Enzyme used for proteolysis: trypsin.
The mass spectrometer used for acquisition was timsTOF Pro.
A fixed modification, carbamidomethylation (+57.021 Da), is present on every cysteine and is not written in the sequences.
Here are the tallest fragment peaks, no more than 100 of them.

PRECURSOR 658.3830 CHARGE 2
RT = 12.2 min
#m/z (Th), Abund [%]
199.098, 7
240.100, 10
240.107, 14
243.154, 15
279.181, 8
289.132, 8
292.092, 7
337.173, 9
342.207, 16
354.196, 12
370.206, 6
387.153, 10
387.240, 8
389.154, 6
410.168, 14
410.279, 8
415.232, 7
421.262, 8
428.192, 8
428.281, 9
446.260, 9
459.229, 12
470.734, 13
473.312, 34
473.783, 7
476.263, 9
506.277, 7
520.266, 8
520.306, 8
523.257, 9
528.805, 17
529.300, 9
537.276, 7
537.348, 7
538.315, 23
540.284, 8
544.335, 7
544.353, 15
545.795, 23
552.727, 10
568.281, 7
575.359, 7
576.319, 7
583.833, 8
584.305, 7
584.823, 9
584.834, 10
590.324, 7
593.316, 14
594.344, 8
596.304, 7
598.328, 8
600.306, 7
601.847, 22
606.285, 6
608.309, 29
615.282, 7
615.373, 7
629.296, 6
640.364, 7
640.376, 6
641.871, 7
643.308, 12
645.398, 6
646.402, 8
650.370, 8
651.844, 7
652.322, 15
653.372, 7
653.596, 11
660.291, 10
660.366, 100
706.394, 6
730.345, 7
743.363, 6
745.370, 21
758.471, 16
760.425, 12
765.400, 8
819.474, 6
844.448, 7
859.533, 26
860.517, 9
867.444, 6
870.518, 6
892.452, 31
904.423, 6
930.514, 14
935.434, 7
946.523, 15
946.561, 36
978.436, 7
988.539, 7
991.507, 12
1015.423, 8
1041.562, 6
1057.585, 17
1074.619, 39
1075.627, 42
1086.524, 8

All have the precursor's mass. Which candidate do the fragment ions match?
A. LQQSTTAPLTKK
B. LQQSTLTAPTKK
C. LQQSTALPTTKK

B: LQQSTLTAPTKK.

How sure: almost certain, 99%
Identified fragments:
1075.627: y10 isotope
1074.619: y10
946.561: y9
473.312: y4
859.533: y8
601.847: y11(2+)
528.805: y10-H2O(2+)
1057.585: y10-NH3
758.471: y7
342.207: a3
544.353: y5
593.316: y11-NH3(2+)
529.300: y10-NH3(2+)
421.262: y8-H2O(2+)
540.284: b5-H2O
473.783: y9(2+)
576.319: b11-H2O(2+)
653.372: b6-H2O
645.398: y6
1041.562: b10
370.206: b3